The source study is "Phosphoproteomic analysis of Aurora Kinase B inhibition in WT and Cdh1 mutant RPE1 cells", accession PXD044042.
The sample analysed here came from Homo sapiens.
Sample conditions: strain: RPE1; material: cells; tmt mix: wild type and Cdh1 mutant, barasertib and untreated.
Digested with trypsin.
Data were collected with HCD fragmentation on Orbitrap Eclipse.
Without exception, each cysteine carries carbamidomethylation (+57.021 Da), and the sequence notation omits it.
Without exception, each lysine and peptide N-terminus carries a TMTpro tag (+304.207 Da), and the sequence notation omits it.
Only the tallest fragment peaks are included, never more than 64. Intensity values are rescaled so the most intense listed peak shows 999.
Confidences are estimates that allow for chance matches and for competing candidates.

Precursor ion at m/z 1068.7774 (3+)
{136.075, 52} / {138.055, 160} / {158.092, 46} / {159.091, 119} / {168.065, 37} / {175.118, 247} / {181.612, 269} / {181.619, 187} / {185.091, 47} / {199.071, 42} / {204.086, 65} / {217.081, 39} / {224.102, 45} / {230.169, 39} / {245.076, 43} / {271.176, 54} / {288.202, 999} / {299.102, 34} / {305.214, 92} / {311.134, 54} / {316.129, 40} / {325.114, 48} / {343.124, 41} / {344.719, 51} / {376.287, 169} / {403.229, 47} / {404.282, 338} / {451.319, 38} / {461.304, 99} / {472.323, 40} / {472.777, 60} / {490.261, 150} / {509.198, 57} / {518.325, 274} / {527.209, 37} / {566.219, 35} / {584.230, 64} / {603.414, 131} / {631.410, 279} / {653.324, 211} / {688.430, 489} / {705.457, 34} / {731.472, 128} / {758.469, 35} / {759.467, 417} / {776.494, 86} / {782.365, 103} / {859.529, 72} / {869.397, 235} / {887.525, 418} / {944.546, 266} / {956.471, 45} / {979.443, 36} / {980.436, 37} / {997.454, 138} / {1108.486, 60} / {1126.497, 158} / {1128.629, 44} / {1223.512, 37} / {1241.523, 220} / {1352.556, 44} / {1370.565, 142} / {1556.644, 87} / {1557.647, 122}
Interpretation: VGGLGAQGPSGS[Phospho]S[Phospho]EWEDEQSEYSDIR, leaning; VGGLGAQGPS[Phospho]GSS[Phospho]EWEDEQSEYSDIR, doubtful; VGGLGAQGPS[Phospho]GS[Phospho]SEWEDEQSEYSDIR, doubtful
Taxon: Homo sapiens
Neutral mass: 3203.310 Da
Fragment ions, taking the likeliest candidate: 288.202 [y2], 688.430 [b5], 887.525 [b7], 759.467 [b6], 404.282 [b1], 631.410 [b4], 518.325 [b3], 944.546 [b8], 175.118 [y1], 869.397 [y7], 1241.523 [y10], 653.324 [y5], 376.287 [a1], 1126.497 [y9], 490.261 [y4], 1370.565 [y11], 997.454 [y8], 603.414 [a4], 731.472 [a6], 1557.647 [y12 iso1], 159.091 [imm W], 782.365 [y6], 461.304 [b2], 305.214 [tag ion], 1556.644 [y12], 859.529 [a7], 1108.486 [y9-H2O], 271.176 [y2-NH3], 136.075 [imm Y], 403.229 [y3], 185.091 [internal PS], 158.092 [y1-NH3], 1128.629 [b10], 1352.556 [y11-H2O], 245.076 [internal ED], 199.071 [internal SE-H2O], 316.129 [internal EW], 217.081 [internal SE], 1223.512 [y10-H2O], 980.436 [y8-NH3], 979.443 [y8-H2O]